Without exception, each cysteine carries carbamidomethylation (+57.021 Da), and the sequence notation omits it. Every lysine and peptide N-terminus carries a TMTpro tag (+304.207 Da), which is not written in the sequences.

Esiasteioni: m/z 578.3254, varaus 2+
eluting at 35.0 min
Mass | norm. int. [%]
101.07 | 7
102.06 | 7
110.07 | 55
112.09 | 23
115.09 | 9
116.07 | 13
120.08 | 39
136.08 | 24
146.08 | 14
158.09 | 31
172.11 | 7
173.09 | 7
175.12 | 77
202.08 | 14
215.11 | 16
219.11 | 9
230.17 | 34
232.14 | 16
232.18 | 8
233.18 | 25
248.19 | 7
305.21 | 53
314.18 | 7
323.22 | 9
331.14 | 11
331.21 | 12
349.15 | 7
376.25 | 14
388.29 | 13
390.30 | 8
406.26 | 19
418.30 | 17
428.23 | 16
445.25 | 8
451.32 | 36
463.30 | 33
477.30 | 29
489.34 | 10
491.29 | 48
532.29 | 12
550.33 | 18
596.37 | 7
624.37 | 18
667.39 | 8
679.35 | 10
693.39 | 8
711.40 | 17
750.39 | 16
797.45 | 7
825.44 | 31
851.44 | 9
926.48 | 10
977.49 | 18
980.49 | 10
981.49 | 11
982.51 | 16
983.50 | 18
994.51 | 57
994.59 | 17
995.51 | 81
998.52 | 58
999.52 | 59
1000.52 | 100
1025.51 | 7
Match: TAFSNVGR [confident, 99%]
Modified residues: only the fixed ones
Elemental formula: C44[13C]7H83N13[15N]2O15
Intensity explained: 35%
Species: Homo sapiens
Neutral mass: 1154.636 Da
Ions assigned: 112.09 imm(R-NH3); 120.08 imm(F); 158.09 y1-NH3; 175.12 y1; 215.11 y2-NH3; 232.14 y2; 305.21 intact tag; 314.18 y3-NH3; 331.14 int(FSN-H2O); 331.21 y3; 349.15 int(FSN); 406.26 b1; 428.23 y4-NH3; 445.25 y4; 477.30 b2; 532.29 y5; 596.37 a3; 624.37 b3; 679.35 y6; 693.39 b4-H2O; 711.40 b4; 750.39 y7; 797.45 a5; 825.44 b5

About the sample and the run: The biological source of the sample is Homo sapiens. Recorded for this sample: strain: PC3; fraction: 12. Digested with trypsin. The spectra come from Q Exactive, and fragmentation was by HCD.